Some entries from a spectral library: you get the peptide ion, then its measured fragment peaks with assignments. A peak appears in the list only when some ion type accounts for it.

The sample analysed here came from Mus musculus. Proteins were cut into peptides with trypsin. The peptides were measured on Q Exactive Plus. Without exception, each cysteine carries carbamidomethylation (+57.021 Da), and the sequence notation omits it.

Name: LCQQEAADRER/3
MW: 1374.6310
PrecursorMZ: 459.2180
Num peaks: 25
101.071 146 Q immonium
102.055 98 E immonium
112.087 99 R-NH3 immonium
133.043 92 C(cam) immonium
175.119 301 y1+
230.634 79 y3++
246.127 93 a2+
274.122 79 b2+
289.097 78 int CQ
304.162 31 y2+
359.186 86 y6++
423.707 115 y7++
443.237 65 y3-NH3+
478.730 60 y8-H2O++
479.226 100 y8-NH3++
487.737 262 y8++
542.756 158 y9-H2O++
543.252 555 y9-NH3++
551.764 610 y9++
558.261 38 y4-NH3+
622.782 30 y10-H2O++
623.267 117 y10-NH3++
629.298 30 y5-NH3+
631.780 999 y10++
700.336 92 y6-NH3+
ID confidence: confident, 99%

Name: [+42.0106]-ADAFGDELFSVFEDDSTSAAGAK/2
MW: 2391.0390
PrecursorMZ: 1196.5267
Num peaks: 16
272.124 123 a3+
275.171 97 y3+
300.117 999 b3+
346.210 206 y4+
417.245 92 y5+
447.185 655 b4+
504.205 130 b5+
619.228 129 b6+
748.279 506 b7+
807.398 124 y9+
861.354 146 b8+
922.408 136 y10+
1051.455 144 y11+
1198.529 435 y12+
1384.619 149 y14+
1385.614 183 y14+ 13C
ID confidence: confident, 99%

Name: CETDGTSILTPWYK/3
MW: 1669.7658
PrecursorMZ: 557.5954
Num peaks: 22
129.102 356 y1-H2O+
130.086 86 y1-NH3+
136.075 237 Y immonium
147.113 295 y1+
159.091 180 W immonium
262.084 80 a2+
290.079 228 b2+
297.157 133 y4++
310.175 428 y2+
312.189 76 int LTP
391.127 79 b3+
447.200 180 int PWY
496.254 149 y3+
506.153 146 b4+
593.305 999 y4+
646.210 69 b6-H2O+
676.343 174 y5-H2O+
694.352 452 y5+
733.244 215 b7-H2O+
789.423 167 y6-H2O+
807.438 431 y6+
846.331 64 b8-H2O+
ID confidence: confident, 99%

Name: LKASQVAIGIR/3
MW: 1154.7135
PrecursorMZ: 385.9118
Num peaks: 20
84.045 141 Q-NH3 immonium
84.081 233 K-NH3 immonium
86.097 999 L/I immonium
101.071 119 Q immonium
112.087 27 R-NH3 immonium
143.118 74 int VA-CO
158.093 58 y1-NH3+
171.113 53 int VA
175.119 899 y1+
200.139 52 int KA
242.148 52 int AIG
242.186 28 b2+
271.177 30 y2-NH3+
287.135 29 int ASQ
328.198 64 y3-NH3+
345.223 294 y3+
458.307 366 y4+
528.316 32 b5+
529.345 295 y5+
628.408 54 y6+
ID confidence: confident, 99%